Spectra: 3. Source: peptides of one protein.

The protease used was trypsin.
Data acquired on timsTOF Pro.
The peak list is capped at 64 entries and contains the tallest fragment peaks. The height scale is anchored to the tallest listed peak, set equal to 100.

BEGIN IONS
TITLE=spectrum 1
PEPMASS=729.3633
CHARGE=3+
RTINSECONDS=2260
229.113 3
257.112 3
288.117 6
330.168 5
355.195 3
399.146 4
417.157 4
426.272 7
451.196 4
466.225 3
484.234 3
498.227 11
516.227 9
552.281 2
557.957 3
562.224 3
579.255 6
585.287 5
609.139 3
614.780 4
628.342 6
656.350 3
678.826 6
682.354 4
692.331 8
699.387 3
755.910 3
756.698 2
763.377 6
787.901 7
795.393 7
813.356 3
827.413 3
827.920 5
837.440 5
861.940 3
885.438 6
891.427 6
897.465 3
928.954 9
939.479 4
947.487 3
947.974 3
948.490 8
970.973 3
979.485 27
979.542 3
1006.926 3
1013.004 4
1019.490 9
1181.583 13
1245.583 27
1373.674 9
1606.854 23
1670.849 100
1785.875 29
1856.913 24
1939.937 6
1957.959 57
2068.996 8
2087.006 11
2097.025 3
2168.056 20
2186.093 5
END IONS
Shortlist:
1. VETADPSLKPEQQAIQEM(+15.99)R [very high, 99%]
Peak assignments:
451.196: y3
579.255: y4
692.331: y5
763.377: y6
891.427: y7
1019.490: y8
1245.583: y10
1373.674: y11
1670.849: y14
1785.875: y15
1856.913: y16
928.954: y16++
1957.959: y17
979.485: y17++
2087.006: y18
330.168: b3
516.227: b5
562.224: y4-NH3
628.342: y5-CH4SO
1181.583: y10-CH4SO
614.780: y10-NH3++
678.826: y11-NH3++
1606.854: y14-CH4SO
827.413: y14-NH3++
1939.937: y17-H2O
947.487: y17-CH4SO++
970.973: y17-NH3++
2068.996: y18-H2O
795.393: b8-H2O
288.117: internal TAD
355.195: internal KPE
417.157: internal ETAD
426.272: internal PSLK
827.920: y14-NH3++ M+1

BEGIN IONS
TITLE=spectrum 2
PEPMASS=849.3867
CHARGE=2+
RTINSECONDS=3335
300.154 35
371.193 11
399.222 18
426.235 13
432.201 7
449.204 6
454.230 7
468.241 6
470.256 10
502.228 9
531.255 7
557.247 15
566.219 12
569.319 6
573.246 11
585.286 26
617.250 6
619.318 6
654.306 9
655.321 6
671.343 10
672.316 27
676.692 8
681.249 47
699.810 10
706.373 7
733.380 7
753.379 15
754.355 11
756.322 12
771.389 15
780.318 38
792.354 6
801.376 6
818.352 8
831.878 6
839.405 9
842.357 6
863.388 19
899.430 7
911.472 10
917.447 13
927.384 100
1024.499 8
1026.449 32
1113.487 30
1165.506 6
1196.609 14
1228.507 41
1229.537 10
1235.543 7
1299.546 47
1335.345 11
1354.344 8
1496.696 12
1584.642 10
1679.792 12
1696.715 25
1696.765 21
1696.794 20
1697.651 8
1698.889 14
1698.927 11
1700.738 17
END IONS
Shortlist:
1. AEVVADSVFVDM(+15.99)EDR [very high, 99%]
Peak assignments:
566.219: y4
681.249: y5
780.318: y6
927.384: y7
1026.449: y8
1113.487: y9
557.247: y9++
1228.507: y10
1299.546: y11
699.810: y12++
300.154: b3
399.222: b4
470.256: b5
585.286: b6
672.316: b7
771.389: b8
502.228: y4-CH4SO
617.250: y5-CH4SO
863.388: y7-CH4SO
1235.543: y11-CH4SO
654.306: b7-H2O
753.379: b8-H2O
449.204: internal DSVF

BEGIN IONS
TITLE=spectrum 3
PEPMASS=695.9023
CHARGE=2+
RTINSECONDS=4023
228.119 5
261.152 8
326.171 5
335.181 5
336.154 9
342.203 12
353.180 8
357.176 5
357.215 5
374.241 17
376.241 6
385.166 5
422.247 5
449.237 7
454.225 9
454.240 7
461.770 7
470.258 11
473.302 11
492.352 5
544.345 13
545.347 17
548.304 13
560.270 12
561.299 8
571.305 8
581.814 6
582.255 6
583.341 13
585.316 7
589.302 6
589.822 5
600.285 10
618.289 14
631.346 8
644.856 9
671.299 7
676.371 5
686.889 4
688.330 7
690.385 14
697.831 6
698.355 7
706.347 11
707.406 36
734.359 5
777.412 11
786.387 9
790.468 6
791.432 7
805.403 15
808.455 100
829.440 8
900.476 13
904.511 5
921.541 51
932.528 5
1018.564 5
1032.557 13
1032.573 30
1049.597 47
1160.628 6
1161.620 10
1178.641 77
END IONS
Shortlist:
1. LVEQLTYAVLNK [very high, 99%]
Peak assignments:
261.152: y2
374.241: y3
473.302: y4
544.345: y5
707.406: y6
808.455: y7
921.541: y8
1049.597: y9
1178.641: y10
589.822: y10++
342.203: b3
470.258: b4
583.341: b5
357.215: y3-NH3
690.385: y6-NH3
791.432: y7-NH3
904.511: y8-NH3
1032.573: y9-NH3
1160.628: y10-H2O
1161.620: y10-NH3
829.440: b7-H2O
900.476: b8-H2O
686.889: precursor-H2O++
336.154: internal TYA
357.176: internal VEQ
449.237: internal LTYA

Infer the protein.
Complement component c3b, tandem duplicate 2 (LOC109047018, A0A8C2FSH7, Cyprinus carpio).